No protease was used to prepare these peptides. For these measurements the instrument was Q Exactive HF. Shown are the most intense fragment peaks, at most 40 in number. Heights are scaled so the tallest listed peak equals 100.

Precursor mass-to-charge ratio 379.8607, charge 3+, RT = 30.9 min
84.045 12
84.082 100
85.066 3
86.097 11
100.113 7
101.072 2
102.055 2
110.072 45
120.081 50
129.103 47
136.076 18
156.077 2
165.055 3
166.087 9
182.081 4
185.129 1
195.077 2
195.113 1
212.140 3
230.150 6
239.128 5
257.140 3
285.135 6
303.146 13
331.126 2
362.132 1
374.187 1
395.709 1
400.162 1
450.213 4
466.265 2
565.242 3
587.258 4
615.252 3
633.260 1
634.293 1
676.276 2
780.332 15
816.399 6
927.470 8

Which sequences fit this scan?
  KTKSQDFHF | 99%

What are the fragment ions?
84.082  immonium K-NH3
120.081  immonium F
110.072  immonium H
780.332  y6
303.146  y2
84.045  immonium Q-NH3
166.087  y1
285.135  y2-H2O
230.150  b2
450.213  y3
565.242  y4
212.140  b2-H2O
676.276  y5-NH3
331.126  SQD internal
101.072  immonium Q
400.162  DFH internal
374.187  precursor-NH3³⁺

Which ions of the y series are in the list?
y1, y2, y3, y4 and y6.

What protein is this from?
Solute carrier family 15 member 2 (SLC15A2, Q16348), residues 458 to 466.

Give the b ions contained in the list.
b2.